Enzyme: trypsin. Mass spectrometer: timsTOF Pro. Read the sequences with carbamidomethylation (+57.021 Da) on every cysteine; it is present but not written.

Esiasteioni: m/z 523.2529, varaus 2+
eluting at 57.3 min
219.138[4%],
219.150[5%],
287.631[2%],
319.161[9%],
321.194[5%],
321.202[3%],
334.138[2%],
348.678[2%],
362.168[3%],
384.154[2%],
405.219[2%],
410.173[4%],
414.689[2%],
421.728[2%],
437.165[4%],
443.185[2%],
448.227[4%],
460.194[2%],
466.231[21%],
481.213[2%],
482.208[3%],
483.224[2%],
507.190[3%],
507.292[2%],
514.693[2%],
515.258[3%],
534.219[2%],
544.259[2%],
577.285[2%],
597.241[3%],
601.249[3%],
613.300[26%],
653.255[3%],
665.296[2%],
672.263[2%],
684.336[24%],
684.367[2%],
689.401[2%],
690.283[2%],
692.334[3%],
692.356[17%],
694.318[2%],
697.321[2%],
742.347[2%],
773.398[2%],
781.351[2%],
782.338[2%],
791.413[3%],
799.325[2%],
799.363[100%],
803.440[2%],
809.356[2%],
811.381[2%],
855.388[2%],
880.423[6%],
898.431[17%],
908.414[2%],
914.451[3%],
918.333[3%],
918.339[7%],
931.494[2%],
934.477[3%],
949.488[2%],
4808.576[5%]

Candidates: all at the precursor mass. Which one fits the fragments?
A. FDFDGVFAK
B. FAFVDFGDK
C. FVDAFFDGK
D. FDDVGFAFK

Candidate C.

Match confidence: very strong, 99%
Fragment assignments:
219.15 a2
319.16 y3
334.14 internal DAF
362.17 b3
410.17 internal FFD
466.23 y4
613.30 y5
684.34 y6
781.35 y7-H2O
782.34 y7-NH3
799.36 y7
880.42 y8-H2O
898.43 y8